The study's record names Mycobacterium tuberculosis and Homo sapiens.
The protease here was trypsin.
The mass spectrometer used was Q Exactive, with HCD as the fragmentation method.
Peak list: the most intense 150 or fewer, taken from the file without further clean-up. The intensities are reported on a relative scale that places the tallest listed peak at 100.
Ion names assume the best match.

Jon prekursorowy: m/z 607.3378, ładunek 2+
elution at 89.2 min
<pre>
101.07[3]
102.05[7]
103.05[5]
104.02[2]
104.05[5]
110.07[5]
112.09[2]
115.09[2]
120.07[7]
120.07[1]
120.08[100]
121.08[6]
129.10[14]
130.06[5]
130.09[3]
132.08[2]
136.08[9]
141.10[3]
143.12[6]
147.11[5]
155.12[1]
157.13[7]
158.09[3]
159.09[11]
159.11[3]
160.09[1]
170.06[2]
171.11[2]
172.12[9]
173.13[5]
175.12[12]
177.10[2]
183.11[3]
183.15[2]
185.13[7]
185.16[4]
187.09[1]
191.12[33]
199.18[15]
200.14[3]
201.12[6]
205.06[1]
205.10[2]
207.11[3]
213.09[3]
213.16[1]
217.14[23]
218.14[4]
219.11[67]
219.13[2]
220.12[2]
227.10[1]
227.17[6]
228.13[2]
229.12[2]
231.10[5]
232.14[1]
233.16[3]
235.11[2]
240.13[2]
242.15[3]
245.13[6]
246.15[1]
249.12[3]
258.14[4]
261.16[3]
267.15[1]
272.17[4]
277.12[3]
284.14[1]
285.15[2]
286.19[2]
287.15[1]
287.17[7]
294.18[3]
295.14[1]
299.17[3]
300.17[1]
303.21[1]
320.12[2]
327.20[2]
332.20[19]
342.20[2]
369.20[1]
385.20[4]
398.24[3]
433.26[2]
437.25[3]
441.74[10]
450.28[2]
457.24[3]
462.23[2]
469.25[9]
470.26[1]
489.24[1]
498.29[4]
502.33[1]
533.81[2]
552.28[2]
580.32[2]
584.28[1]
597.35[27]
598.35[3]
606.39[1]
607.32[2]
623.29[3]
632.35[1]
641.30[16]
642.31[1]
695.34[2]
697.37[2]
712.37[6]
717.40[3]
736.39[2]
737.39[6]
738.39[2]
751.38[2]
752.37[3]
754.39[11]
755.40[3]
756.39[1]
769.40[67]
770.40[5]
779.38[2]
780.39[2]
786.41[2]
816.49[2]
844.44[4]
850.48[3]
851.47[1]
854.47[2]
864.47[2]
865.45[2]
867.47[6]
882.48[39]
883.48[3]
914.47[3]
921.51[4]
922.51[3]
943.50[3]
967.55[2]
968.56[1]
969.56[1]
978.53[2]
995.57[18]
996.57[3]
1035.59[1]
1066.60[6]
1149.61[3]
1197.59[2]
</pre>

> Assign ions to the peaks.
112.09 [Imm-R-17]; 120.08 [Imm-F]; 121.08 [Imm-F M+1]; 129.10 [y1-18]; 130.09 [y1-17]; 143.12 [internal LG-28]; 147.11 [y1]; 157.13 [internal AL-28]; 171.11 [internal LG]; 185.13 [internal AL]; 191.12 [a2]; 199.18 [internal LL-28]; 219.11 [b2]; 220.12 [b2 M+1]; 227.17 [internal LL]; 267.15 [internal FF-28]; 286.19 [y2-17]; 295.14 [internal FF]; 303.21 [y2]; 320.12 [internal GDF]; 332.20 [b3]; 385.20 [y6^2+]; 433.26 [y3-17]; 441.74 [y7^2+]; 450.28 [y3]; 498.29 [y8^2+]; 533.81 [y9^2+]; 580.32 [y4-17]; 597.35 [y4]; 598.35 [y4 M+1]; 695.34 [y5-17]; 712.37 [y5]; 751.38 [y6-18]; 752.37 [y6-17]; 769.40 [y6]; 770.40 [y6 M+1]; 864.47 [y7-18]; 882.48 [y7]; 883.48 [y7 M+1]; 995.57 [y8]; 996.57 [y8 M+1]; 1066.60 [y9]

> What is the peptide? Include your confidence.
FALLGDFFRK
How sure: 99%

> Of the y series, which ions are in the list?
y1, y2, y3, y4, y5, y6, y7, y8 and y9.

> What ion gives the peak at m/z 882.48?
The ion y7 accounts for m/z 882.48: the last 7 residues (LGDFFRK), charge 1+.